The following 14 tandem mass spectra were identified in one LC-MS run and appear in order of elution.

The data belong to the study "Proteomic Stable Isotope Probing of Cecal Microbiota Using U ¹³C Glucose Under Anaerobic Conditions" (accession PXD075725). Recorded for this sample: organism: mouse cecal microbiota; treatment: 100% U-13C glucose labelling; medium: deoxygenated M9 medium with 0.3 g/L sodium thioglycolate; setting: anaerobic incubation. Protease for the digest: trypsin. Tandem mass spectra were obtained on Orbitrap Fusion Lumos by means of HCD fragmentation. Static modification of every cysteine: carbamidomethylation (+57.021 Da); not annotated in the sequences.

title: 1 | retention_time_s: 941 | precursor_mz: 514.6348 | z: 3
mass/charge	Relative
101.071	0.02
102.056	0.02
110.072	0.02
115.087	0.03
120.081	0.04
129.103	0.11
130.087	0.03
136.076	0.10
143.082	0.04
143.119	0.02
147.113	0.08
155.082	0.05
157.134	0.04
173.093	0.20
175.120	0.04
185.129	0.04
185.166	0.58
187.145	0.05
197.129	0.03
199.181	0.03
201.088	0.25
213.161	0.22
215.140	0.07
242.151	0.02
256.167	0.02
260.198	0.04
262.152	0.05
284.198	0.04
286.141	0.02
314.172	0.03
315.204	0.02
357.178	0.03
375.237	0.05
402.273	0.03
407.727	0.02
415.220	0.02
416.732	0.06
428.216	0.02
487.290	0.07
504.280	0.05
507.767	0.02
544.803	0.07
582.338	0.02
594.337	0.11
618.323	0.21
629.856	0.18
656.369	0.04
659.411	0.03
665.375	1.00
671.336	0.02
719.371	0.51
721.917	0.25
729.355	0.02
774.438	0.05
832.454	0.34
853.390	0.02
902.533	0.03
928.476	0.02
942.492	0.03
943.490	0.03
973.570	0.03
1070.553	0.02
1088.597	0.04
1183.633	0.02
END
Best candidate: VLAAVDAKDKEAALK
ID confidence: firm, 99%
Bond coverage: 12 of 14; Observed mass: 1540.883 Da
Annotation:
147.11: y1
260.20: y2
402.27: y4
659.41: y6
774.44: y7
902.53: y8
973.57: y9
487.29: y9 2+
1088.60: y10
544.80: y10 2+
594.34: y11 2+
629.86: y12 2+
665.38: y13 2+
721.92: y14 2+
213.16: b2
284.20: b3
129.10: y1-H2O
130.09: y1-NH3
656.37: y13-H2O 2+
185.17: a2
115.09: int(AA-CO)
143.08: int(AA)
157.13: int(LA-CO)
173.09: int(EA-CO)
185.13: int(LA)
201.09: int(EA)
242.15: int(AAV)
256.17: int(LAA)
286.14: int(AVD)
357.18: int(AAVD)
102.06: imm(E)

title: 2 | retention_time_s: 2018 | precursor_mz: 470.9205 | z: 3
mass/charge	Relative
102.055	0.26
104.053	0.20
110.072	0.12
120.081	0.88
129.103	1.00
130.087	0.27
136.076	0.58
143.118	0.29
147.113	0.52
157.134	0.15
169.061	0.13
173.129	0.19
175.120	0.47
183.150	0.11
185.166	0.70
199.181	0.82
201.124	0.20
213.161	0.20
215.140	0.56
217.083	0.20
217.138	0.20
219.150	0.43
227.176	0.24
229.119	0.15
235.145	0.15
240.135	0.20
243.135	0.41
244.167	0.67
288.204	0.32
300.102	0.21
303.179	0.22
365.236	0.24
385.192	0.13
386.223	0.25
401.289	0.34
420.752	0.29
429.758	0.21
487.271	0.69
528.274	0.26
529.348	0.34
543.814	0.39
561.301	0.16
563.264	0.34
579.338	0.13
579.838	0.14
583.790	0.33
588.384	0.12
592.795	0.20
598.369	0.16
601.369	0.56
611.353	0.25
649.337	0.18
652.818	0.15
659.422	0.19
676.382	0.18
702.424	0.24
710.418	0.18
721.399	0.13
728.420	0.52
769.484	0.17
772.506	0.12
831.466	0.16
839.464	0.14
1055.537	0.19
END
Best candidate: ILESEEVHDLVK
ID confidence: firm, 99%
Bond coverage: 7 of 11; Observed mass: 1409.740 Da
Annotation:
147.11: y1
611.35: y5
710.42: y6
839.46: y7
1055.54: y9
528.27: y9 2+
592.80: y10 2+
649.34: y11 2+
227.18: b2
129.10: y1-H2O
130.09: y1-NH3
583.79: y10-H2O 2+
199.18: a2
102.06: imm(E)
110.07: imm(H)

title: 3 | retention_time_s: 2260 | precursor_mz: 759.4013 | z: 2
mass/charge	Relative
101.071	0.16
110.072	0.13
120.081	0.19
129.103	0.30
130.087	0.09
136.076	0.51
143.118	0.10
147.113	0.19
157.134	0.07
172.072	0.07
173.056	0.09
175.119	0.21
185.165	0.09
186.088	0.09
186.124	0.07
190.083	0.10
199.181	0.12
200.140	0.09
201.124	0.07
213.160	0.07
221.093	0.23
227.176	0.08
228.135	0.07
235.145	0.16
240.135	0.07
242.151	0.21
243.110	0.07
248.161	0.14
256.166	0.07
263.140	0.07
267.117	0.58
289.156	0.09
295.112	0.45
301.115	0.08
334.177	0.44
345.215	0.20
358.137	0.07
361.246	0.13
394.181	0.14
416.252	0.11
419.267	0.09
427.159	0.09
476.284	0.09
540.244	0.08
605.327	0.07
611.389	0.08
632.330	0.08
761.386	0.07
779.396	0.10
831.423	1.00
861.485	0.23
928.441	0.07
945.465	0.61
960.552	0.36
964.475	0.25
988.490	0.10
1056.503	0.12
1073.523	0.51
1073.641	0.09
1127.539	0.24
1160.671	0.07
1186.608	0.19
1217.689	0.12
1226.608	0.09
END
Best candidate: DGQGSIVSYHILTK
ID confidence: firm, 99%
Bond coverage: 10 of 13; Observed mass: 1516.788 Da
Annotation:
147.11: y1
248.16: y2
361.25: y3
611.39: y5
861.49: y7
960.55: y8
1073.64: y9
1160.67: y10
1217.69: y11
173.06: b2
301.12: b3
358.14: b4
129.10: y1-H2O
130.09: y1-NH3
427.16: b5-H2O
540.24: b6-H2O
243.11: int(GQG)
101.07: imm(Q)
110.07: imm(H)
136.08: imm(Y)
Probable second peptide in the scan: YGIIQNPEETSIR/2 at m/z 760.39, with y1 175.12, b2 221.09, b3 334.18, y4 476.28, y5 605.33, y7 831.42, y8 945.47, y9 1073.52, y10 1186.61

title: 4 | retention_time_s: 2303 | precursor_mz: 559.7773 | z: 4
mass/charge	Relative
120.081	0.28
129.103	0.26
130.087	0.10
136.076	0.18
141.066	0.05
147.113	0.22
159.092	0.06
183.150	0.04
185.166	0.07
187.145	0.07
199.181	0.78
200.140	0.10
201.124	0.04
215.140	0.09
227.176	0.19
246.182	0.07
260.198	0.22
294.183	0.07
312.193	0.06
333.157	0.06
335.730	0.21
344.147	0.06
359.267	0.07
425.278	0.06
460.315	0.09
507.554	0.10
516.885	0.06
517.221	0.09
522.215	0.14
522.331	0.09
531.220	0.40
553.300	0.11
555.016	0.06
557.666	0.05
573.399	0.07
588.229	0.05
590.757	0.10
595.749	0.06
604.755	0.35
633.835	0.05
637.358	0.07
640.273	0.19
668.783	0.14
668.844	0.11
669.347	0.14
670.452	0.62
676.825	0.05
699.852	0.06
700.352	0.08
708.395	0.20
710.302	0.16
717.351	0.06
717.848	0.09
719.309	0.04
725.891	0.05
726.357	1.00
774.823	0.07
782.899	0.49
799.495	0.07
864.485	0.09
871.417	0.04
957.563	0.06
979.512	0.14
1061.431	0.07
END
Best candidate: YRDHDGTSEFAGTEPLTIVK
ID confidence: firm, 99%
Bond coverage: 12 of 19; Observed mass: 2235.080 Da
Annotation:
147.11: y1
246.18: y2
359.27: y3
460.32: y4
573.40: y5
670.45: y6
335.73: y6 2+
799.50: y7
957.56: y9
344.15: b5 2+
1061.43: b9
531.22: b9 2+
604.76: b10 2+
640.27: b11 2+
668.78: b12 2+
719.31: b13 2+
129.10: y1-H2O
130.09: y1-NH3
522.22: b9-H2O 2+
595.75: b10-H2O 2+
710.30: b13-H2O 2+
774.82: b14-H2O 2+
294.18: int(PLT-H2O)
312.19: int(PLT)
425.28: int(PLTI)
120.08: imm(F)
136.08: imm(Y)

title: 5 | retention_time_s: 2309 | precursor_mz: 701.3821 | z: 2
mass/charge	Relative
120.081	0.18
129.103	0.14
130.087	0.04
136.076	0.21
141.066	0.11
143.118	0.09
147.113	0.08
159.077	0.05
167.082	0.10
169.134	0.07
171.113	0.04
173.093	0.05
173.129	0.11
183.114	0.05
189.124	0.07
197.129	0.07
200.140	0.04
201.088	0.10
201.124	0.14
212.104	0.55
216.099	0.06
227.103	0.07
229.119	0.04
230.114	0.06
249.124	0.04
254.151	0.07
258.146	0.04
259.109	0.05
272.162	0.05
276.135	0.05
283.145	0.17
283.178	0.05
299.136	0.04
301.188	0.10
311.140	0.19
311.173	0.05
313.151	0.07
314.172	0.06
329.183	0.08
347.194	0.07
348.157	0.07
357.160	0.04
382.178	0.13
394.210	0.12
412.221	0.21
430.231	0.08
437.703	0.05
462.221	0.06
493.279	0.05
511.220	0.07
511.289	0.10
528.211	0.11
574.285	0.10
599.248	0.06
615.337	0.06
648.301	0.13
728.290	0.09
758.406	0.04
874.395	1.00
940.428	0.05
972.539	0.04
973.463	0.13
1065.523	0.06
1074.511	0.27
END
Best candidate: SQTLTIALPSNEK
ID confidence: good, 90%
Bond coverage: 5 of 12; Observed mass: 1400.750 Da
Annotation:
147.11: y1
574.29: y5
758.41: y7
972.54: y9
216.10: b2
430.23: b4
129.10: y1-H2O
130.09: y1-NH3
258.15: y2-H2O
299.14: b3-H2O
412.22: b4-H2O

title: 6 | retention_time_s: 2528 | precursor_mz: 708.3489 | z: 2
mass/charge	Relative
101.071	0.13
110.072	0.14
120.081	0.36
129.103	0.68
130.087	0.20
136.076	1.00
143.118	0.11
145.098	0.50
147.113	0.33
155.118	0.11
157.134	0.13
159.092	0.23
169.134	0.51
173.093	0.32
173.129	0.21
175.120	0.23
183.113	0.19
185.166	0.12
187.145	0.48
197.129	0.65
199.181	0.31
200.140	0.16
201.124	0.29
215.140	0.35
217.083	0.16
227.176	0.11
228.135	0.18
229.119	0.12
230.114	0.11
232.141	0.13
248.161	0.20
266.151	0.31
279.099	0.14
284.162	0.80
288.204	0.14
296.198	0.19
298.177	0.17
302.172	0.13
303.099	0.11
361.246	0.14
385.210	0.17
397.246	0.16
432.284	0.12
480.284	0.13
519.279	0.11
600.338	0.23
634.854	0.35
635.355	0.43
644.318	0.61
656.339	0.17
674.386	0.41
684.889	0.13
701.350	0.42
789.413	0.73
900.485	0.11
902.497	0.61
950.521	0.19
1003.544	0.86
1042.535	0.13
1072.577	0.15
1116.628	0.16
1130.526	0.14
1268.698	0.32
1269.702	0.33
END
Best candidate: ATIDGNSIPWEGR
ID confidence: good, 90%
Bond coverage: 5 of 12; Observed mass: 1414.683 Da
Annotation:
175.12: y1
232.14: y2
644.32: y5
1130.53: y10
173.09: b2
145.10: a2
159.09: imm(W)

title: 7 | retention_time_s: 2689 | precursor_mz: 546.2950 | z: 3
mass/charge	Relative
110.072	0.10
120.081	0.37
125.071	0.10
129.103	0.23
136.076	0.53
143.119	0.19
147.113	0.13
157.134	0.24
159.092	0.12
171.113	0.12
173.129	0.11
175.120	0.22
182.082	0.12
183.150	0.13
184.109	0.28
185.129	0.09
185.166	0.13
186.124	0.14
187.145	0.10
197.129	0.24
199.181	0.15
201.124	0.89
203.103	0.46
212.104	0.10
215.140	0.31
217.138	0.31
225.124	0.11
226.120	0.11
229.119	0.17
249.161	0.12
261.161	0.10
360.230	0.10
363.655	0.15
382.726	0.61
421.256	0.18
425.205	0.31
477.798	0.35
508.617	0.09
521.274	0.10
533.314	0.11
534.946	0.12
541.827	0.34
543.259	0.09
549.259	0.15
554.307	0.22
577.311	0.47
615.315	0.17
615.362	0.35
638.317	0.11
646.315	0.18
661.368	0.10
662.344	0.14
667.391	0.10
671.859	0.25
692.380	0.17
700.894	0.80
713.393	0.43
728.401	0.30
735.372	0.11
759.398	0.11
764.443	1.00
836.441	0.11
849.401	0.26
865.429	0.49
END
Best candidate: NPPQWHIPIELHR
ID confidence: good, 90%
Bond coverage: 5 of 12; Observed mass: 1635.863 Da
Annotation:
175.12: y1
554.31: y4
667.39: y5
764.44: y6
382.73: y6 2+
713.39: y11 2+
212.10: b2
184.11: a2
549.26: int(PQWH)
646.32: int(PPQWH)
662.34: int(PQWHI)
759.40: int(PPQWHI)
110.07: imm(H)
159.09: imm(W)

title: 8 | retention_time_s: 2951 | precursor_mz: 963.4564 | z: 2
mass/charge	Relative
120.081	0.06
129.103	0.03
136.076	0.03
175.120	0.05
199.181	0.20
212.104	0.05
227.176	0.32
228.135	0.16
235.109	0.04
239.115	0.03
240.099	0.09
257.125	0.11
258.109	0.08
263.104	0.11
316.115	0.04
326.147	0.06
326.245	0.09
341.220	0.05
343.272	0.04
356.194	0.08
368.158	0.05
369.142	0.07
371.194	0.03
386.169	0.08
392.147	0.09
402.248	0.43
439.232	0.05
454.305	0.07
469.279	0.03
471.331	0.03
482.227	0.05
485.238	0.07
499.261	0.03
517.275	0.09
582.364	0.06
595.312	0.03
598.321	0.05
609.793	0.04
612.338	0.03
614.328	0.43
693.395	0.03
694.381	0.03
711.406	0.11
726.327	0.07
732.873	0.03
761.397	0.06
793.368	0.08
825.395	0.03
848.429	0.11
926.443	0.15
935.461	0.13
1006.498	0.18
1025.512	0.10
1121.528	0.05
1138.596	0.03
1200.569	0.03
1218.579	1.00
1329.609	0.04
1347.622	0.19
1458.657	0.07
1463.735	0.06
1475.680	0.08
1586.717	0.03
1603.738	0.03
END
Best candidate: FDEAPNNLVTVNGNYMK
ID confidence: good, 90%
Bond coverage: 8 of 16; Observed mass: 1924.898 Da
Annotation:
726.33: y6
825.40: y7
926.44: y8
1025.51: y9
1138.60: y10
1463.74: y13
263.10: b2
392.15: b3
129.10: y1-H2O
235.11: a2
120.08: imm(F)
136.08: imm(Y)

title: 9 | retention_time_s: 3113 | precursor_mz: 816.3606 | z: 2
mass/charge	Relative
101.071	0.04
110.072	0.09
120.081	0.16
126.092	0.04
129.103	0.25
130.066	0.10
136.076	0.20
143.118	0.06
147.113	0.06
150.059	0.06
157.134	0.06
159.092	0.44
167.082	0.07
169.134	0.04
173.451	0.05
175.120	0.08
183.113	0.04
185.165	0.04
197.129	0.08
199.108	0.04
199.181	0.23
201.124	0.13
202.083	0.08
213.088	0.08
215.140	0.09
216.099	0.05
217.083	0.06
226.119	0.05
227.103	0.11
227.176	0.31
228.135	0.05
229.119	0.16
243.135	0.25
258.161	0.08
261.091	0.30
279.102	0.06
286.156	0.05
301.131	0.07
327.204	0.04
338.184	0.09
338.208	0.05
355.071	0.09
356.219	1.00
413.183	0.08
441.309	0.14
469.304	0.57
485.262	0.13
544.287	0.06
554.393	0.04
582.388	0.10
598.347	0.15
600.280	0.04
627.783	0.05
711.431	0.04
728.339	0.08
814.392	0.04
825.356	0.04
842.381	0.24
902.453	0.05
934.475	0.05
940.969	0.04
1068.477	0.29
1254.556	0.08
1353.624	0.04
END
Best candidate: YHGLEQNPEWVEM
ID confidence: firm, 99%
Bond coverage: 8 of 12; Observed mass: 1630.707 Da
Annotation:
150.06: y1
279.10: y2
301.13: b2
600.28: b5
728.34: b6
842.38: b7
1068.48: b9
1254.56: b10
627.78: b10 2+
1353.62: b11
261.09: y2-H2O
825.36: b7-NH3
413.18: b7-NH3 2+
814.39: a7
101.07: imm(Q)
110.07: imm(H)
136.08: imm(Y)
159.09: imm(W)

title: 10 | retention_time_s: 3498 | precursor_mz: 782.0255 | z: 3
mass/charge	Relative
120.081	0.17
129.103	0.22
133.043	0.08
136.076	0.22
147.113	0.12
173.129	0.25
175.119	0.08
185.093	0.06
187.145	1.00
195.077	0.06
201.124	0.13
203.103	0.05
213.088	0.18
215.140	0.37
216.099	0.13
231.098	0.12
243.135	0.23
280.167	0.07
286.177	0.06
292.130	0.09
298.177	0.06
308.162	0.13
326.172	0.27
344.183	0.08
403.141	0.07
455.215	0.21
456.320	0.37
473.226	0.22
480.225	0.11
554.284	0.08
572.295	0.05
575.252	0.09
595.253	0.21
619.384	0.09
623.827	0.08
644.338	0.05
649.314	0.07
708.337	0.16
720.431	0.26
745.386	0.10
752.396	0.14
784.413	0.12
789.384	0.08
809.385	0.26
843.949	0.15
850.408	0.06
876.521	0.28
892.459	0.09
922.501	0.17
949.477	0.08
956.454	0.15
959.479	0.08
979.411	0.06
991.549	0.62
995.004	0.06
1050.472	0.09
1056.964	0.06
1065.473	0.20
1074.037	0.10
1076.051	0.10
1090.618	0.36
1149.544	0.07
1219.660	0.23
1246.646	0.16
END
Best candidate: TIAEDKMPDLNCFTLDSAM[Oxidation]R
ID confidence: good, 90%
Bond coverage: 9 of 19; Observed mass: 2343.055 Da
Annotation:
175.12: y1
480.23: y4
595.25: y5
708.34: y6
809.39: y7
956.45: y8
1065.47: y18 2+
215.14: b2
286.18: b3
789.38: b7
644.34: y6-CH4SO
745.39: y7-CH4SO
892.46: y8-CH4SO
1056.96: y18-NH3 2+
187.15: a2
326.17: int(PDL)
120.08: imm(F)
133.04: imm(C(cam))
Probable second peptide in the scan: ETIEVDGVTYPLVK/2 at m/z 781.92, with y1 147.11, b2 231.10, b3 344.18, y4 456.32, b4 473.23, b5 572.30, y5 619.38, y6 720.43, y8 876.52, y9 991.55, y10 1090.62, y11 1219.66

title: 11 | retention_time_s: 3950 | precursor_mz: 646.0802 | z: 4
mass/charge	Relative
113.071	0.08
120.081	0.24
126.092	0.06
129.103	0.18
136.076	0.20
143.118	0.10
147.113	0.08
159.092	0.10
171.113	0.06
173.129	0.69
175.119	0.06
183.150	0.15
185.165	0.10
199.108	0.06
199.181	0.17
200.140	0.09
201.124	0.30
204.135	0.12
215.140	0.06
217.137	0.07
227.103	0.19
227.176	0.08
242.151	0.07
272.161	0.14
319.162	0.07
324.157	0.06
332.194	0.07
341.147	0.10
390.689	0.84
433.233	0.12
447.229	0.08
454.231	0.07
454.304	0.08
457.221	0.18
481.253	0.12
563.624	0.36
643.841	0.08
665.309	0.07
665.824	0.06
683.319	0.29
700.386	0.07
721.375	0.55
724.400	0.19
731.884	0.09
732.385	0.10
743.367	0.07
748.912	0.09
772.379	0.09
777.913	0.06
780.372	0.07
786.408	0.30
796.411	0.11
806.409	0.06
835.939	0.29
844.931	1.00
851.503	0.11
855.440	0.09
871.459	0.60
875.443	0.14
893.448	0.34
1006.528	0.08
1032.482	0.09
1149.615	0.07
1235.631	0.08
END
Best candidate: FAHTPEPIPENLTQISDLMKDGK
ID confidence: firm, 99%
Bond coverage: 13 of 22; Observed mass: 2580.292 Da
Annotation:
147.11: y1
204.14: y2
319.16: y3
806.41: y7
1006.53: y9
1235.63: y11
731.88: y13 2+
796.41: y14 2+
563.62: y15 3+
457.22: b4
683.32: b6
780.37: b7
390.69: b7 2+
893.45: b8
447.23: b8 2+
844.93: b15 2+
129.10: y1-H2O
665.31: b6-H2O
875.44: b8-H2O
835.94: b15-H2O 2+
171.11: int(TP-CO)
173.13: int(IS-CO)
199.11: int(TP)
201.12: int(IS)
215.14: int(LT)
227.10: int(PE)
242.15: int(QI)
324.16: int(PEP)
341.15: int(PEN)
454.23: int(IPEN)
120.08: imm(F)
732.39: y13 2+ iso1

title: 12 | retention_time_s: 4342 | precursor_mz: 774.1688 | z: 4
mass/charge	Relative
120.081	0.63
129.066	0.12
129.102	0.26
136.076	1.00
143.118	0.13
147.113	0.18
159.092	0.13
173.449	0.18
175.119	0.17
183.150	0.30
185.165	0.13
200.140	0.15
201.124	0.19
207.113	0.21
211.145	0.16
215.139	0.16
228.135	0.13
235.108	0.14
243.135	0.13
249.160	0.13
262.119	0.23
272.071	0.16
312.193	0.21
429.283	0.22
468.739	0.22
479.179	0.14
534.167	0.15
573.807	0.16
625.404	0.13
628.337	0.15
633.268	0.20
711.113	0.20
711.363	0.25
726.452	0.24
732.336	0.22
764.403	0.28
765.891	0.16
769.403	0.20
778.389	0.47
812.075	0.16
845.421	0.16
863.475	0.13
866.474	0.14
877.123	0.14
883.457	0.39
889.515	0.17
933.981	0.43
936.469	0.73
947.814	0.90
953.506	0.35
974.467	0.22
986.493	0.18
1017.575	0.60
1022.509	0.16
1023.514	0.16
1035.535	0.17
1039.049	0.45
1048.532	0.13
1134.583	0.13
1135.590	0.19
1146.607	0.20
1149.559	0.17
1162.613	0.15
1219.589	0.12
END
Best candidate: IREILTYQPITPIPNAHTSVEGIFMPR
ID confidence: good, 85%
Not ruled out: anything else - speculative, 15%
Bond coverage: 9 of 26; Observed mass: 3092.646 Da
Annotation:
175.12: y1
1035.54: y9
778.39: y14 2+
883.46: y16 2+
933.98: y17 2+
1039.05: y19 2+
625.40: b5
726.45: b6
889.52: b7
1017.58: b8
312.19: int(PIT)
120.08: imm(F)
136.08: imm(Y)

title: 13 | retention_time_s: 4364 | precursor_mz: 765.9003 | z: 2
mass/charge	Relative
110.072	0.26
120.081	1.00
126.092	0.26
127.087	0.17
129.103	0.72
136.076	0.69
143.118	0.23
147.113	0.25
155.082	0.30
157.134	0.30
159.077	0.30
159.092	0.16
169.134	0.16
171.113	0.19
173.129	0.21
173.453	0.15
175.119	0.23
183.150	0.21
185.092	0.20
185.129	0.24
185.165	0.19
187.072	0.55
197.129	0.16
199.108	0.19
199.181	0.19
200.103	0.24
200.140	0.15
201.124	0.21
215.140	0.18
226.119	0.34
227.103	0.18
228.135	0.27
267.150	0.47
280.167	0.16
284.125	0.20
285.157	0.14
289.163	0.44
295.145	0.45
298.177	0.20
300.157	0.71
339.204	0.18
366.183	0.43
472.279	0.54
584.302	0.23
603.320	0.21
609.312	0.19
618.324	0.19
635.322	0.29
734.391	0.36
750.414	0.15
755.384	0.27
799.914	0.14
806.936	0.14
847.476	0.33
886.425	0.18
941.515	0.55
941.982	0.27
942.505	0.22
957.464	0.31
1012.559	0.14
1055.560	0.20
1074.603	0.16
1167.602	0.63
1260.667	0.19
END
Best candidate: AGAAGENLLVMLESR
ID confidence: good, 90%
Bond coverage: 7 of 14; Observed mass: 1529.786 Da
Annotation:
175.12: y1
635.32: y5
734.39: y6
847.48: y7
1074.60: y9
1260.67: y11
200.10: b3

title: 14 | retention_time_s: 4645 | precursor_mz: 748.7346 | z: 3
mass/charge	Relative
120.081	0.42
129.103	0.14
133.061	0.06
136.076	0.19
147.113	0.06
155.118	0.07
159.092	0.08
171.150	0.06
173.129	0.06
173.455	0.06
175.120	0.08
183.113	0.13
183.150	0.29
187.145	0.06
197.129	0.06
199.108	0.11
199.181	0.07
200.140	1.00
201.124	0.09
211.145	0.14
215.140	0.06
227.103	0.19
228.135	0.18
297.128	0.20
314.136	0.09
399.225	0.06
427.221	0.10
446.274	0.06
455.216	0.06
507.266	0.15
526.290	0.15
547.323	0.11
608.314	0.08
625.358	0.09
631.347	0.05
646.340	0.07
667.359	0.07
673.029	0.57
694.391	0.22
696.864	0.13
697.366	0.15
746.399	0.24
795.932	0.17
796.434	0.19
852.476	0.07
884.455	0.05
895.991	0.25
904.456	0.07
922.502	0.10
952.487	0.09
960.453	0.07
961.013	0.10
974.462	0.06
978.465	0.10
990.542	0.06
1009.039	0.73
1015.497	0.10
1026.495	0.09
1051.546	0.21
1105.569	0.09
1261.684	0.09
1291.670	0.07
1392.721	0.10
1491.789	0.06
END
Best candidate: NLPESLVVTSVDDAGKIMSLR
ID confidence: good, 90%
Bond coverage: 9 of 20; Observed mass: 2243.182 Da
Annotation:
175.12: y1
990.54: y9
1105.57: y10
1291.67: y12
646.34: y12 2+
1392.72: y13
696.86: y13 2+
1491.79: y14
746.40: y14 2+
795.93: y15 2+
895.99: y17 2+
1009.04: y19 2+
673.03: y19 3+
228.14: b2
200.14: a2
314.14: int(PES)
427.22: int(LPES)
526.29: int(PESLV)
625.36: int(PESLVV)
697.37: y13 2+ iso1
796.43: y15 2+ iso1